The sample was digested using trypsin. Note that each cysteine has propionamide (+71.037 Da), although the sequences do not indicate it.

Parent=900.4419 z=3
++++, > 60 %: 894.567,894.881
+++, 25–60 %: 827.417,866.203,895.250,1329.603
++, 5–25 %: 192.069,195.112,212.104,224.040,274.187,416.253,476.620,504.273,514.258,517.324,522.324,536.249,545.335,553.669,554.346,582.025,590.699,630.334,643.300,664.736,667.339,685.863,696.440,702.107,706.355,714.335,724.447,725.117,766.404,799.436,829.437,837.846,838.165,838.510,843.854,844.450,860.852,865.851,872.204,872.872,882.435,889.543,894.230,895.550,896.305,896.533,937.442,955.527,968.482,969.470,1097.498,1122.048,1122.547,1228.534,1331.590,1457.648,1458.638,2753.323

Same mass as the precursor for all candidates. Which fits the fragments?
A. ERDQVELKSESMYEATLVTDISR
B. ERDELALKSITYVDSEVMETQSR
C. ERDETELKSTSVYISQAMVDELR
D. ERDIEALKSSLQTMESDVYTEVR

D (ERDIEALKSSLQTMESDVYTEVR).

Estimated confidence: confident
Assigned peaks: 1329.603 y11, 827.417 b7, 1097.498 y9, 1228.534 y10, 766.404 y6, 274.187 y2, 643.300 b5, 714.335 b6, 667.339 y5, 955.527 b8, 1457.648 y12, 504.273 y4, 685.863 b12 2+, 514.258 b4